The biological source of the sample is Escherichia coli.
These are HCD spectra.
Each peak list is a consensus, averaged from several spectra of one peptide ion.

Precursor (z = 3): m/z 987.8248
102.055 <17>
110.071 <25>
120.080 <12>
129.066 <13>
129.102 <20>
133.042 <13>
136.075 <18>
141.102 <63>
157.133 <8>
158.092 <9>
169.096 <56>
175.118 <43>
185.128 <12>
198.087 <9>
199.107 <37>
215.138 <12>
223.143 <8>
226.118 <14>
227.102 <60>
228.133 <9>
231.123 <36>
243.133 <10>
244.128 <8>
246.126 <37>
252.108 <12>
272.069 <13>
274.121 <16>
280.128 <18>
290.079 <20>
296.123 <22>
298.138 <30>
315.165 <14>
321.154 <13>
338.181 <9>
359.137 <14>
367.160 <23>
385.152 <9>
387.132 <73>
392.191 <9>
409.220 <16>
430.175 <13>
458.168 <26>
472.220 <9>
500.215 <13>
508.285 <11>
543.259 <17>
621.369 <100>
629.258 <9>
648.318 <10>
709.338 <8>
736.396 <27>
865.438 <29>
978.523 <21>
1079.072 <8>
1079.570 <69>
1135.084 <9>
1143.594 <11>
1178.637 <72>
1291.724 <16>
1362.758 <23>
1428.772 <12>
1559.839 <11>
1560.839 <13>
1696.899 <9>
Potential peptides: {"APEC[+57.0215]IEFANKHNM[+57.0215]ALVTIEDLVAYR": "about even", "APEC[+57.0215]IEFANK[+57.0215]HNMALVTIEDLVAYR": "less likely", "APEC[+57.0215]IEFANKH[+57.0215]NMALVTIEDLVAYR": "less likely", "APEC[+57.0215]IE[+57.0215]FANKHNMALVTIEDLVAYR": "less likely"}
Localization is not certain.
Assignments (top candidate): immonium E at 102.055; immonium H at 110.071; immonium F at 120.080; immonium C(cam) at 133.042; immonium Y at 136.075; a_2 at 141.102; int. AL-CO at 157.133; y_1-NH3 at 158.092; b_2 at 169.096; y_1 at 175.118; int. AL at 185.128; int. PE-CO at 199.107; int. TI at 215.138; int. PE at 227.102; int. IE at 243.133; int. C[+57.0215]I-CO at 246.126; int. HN at 252.108; int. EC[+57.0215]-H2O at 272.069; int. C[+57.0215]I at 274.121; b_3-H2O at 280.128; int. EC[+57.0215] at 290.079; b_3 at 298.138; y_2-NH3 at 321.154; y_2 at 338.181; int. PEC[+57.0215] at 387.132; y_3-NH3 at 392.191; y_3 at 409.220; a_4 at 430.175; b_4 at 458.168; int. PEC[+57.0215]I at 500.215; y_4 at 508.285; y_5 at 621.369; int. PEC[+57.0215]IE at 629.258; y_6 at 736.396; y_7 at 865.438; y_8 at 978.523; y_9 at 1079.570; y_10 at 1178.637; y_11 at 1291.724; y_12 at 1362.758